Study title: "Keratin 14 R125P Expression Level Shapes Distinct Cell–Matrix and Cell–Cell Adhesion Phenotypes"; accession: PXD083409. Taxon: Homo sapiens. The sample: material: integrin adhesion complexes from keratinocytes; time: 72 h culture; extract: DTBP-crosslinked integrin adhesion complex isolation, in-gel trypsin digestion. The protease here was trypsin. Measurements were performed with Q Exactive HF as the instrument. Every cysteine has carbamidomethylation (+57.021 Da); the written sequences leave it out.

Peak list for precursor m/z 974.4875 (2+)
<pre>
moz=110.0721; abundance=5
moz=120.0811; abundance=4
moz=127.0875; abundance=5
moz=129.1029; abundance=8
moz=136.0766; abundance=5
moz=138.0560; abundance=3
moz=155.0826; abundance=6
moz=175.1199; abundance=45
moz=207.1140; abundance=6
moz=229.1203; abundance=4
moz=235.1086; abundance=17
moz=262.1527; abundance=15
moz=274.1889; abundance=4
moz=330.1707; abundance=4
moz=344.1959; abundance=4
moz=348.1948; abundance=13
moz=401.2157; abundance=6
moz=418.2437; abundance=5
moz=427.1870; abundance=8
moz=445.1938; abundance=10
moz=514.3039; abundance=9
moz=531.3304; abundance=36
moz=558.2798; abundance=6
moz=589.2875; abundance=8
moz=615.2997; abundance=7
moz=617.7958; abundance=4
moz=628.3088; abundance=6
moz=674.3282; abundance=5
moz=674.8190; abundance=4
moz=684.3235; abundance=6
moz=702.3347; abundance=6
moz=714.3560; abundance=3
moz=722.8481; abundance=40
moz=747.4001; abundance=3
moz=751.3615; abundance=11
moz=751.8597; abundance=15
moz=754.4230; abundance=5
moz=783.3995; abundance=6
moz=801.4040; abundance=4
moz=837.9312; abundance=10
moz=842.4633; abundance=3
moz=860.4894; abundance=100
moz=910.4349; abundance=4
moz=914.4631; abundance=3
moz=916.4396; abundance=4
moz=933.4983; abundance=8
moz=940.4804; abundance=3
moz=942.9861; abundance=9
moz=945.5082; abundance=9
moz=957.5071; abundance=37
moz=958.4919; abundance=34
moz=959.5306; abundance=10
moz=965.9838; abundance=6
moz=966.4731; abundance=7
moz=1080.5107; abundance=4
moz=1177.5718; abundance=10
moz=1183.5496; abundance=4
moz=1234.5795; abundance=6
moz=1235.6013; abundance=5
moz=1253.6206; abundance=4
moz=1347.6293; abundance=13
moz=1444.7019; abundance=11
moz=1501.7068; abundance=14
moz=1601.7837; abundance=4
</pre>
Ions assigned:
175.1199	y(1)+
262.1527	y(2)+
628.3088	y(6)+
910.4349	y(9)+
1080.5107	y(11)+
1177.5718	y(12)+
589.2875	y(12)++
1234.5795	y(13)+
617.7958	y(13)++
1347.6293	y(14)+
674.3282	y(14)++
1444.7019	y(15)+
722.8481	y(15)++
1501.7068	y(16)+
751.3615	y(16)++
235.1086	b(2)+
348.1948	b(3)+
207.1140	a(2)+
965.9838	prec-NH3++
120.0811	imm(F)
751.8597	y(16)++ 13C
Plausible peptides:
1) SFIVGPP[Oxidation]GPP[Oxidation]GPQGPPGDSR 0.75